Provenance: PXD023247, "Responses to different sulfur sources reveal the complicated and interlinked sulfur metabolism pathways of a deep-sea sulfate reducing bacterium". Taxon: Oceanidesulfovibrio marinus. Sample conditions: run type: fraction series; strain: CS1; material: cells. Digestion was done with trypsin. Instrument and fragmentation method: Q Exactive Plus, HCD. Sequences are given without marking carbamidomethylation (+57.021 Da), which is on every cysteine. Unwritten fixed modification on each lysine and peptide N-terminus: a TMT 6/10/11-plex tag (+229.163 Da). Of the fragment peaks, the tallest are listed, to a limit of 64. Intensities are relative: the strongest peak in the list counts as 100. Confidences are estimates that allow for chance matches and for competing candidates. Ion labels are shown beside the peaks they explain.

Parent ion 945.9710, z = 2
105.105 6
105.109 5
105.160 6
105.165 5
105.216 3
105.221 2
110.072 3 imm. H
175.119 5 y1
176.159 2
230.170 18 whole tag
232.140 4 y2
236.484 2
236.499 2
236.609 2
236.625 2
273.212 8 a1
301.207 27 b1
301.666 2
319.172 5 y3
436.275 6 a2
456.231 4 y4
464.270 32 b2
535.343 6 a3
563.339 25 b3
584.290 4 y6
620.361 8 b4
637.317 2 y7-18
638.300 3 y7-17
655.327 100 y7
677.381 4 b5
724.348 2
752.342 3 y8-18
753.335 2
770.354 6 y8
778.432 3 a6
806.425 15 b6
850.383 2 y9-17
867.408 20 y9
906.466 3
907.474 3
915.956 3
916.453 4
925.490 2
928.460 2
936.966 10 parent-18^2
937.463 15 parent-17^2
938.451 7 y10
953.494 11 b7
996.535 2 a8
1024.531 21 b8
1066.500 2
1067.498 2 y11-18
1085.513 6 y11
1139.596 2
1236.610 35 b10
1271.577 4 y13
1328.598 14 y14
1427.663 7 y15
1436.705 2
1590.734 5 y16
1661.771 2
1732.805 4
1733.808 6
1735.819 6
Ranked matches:
1. AYVGGEFAPN(deam)AGAHSGR (0.99)
Modified residues: deamidation on N10 | Formula: C80[13C]4H124N23[15N]O26 | Monoisotopic mass: 1889.9223 Da | Error: +2.7 ppm | Explained intensity: 84% | Backbone bonds with an ion: 15 of 16 | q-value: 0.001 | Protein: Dissimilatory-type sulfite reductase subunit alpha (dsrA, A0A6P1ZMT0) | Protein positions: 253-269 | Observed mass: 1889.927 Da